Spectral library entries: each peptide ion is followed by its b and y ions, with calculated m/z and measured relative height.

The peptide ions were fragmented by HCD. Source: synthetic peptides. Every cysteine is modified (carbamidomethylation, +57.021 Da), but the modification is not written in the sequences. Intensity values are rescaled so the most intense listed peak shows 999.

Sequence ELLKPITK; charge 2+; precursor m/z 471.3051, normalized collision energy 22
147.113 : 534 [y1+]
243.134 : 580 [b2+]
248.160 : 225 [y2+]
350.242 : 160 [y6++]
356.218 : 99 [b3+]
406.784 : 424 [y7++]
458.297 : 744 [y4+]
586.392 : 409 [y5+]
699.476 : 999 [y6+]
795.497 : 176 [b7+]

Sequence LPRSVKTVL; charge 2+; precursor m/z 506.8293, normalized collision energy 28
132.102 : 37 [y1+]
231.170 : 202 [y2+]
332.218 : 23 [y3+]
341.224 : 98 [b6++]
367.245 : 16 [b3+]
391.748 : 362 [b7++]
441.282 : 999 [b8++]
450.287 : 328 [y8++]
460.313 : 18 [y4+]
553.346 : 96 [b5+]
681.441 : 597 [b6+]
782.488 : 229 [b7+]
881.557 : 38 [b8+]
899.567 : 42 [y8+]

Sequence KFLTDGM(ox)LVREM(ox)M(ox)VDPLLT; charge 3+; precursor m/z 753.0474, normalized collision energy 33
120.066 : 276 [y1+]
233.150 : 434 [y2+]
276.171 : 99 [b2+]
389.255 : 112 [b3+]
405.197 : 60 [b7++]
443.286 : 66 [y4+]
461.739 : 23 [b8++]
490.302 : 38 [b4+]
511.273 : 22 [b9++]
589.324 : 50 [b10++]
605.329 : 192 [b5+]
653.845 : 60 [b11++]
662.351 : 54 [b6+]
727.363 : 202 [b12++]
800.880 : 243 [b13++]
804.417 : 56 [y7+]
809.386 : 88 [b7+]
826.906 : 20 [y14++]
850.414 : 160 [b14++]
907.928 : 999 [b15++]
922.470 : 39 [b8+]
956.454 : 83 [b16++]
1012.996 : 225 [b17++]
1021.539 : 34 [b9+]

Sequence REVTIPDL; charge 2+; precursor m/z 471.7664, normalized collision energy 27
132.102 : 85 [y1+]
243.637 : 3 [b4++]
247.129 : 33 [y2+]
286.151 : 3 [b2+]
344.182 : 685 [y3+]
348.706 : 3 [b6++]
385.219 : 8 [b3+]
457.266 : 9 [y4+]
486.267 : 91 [b4+]
599.351 : 999 [b5+]
811.431 : 224 [b7+]